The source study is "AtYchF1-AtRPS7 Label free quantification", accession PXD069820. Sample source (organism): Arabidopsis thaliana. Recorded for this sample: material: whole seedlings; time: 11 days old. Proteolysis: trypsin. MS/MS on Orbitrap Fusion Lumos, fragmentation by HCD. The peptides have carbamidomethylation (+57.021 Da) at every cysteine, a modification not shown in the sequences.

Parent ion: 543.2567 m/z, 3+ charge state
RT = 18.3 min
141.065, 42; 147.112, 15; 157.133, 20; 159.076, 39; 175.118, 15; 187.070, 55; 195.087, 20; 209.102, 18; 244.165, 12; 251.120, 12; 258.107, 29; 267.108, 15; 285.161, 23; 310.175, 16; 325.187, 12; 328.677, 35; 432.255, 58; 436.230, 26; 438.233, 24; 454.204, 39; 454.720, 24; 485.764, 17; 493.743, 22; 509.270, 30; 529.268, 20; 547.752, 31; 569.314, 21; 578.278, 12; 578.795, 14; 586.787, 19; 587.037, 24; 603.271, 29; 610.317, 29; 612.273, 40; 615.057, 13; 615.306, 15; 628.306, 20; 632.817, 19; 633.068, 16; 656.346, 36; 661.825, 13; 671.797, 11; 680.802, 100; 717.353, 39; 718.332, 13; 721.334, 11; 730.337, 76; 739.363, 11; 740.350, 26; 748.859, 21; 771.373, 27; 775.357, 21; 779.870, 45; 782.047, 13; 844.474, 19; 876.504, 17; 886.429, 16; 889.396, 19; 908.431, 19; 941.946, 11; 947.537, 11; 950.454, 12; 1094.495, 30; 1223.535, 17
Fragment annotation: 147.112 -> y1; 310.175 -> y2; 438.233 -> y4; 509.270 -> y5; 610.317 -> y6; 739.363 -> y7; 748.859 -> y14++; 718.332 -> b6; 775.357 -> b7; 889.396 -> b8; 740.350 -> y14-NH3++; 251.120 -> a2
Potential peptides:
* MFRPADGNETAGAYK (prob. 99%)
Molecular formula: C70H106N20O23S; Error: +1.4 ppm; Matched intensity: 15%; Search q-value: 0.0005; Precursor neutral mass: 1626.748 Da; Peptide ends: one end was not made by the enzyme; Order not shown by the fragments: F2-D6, G12-A13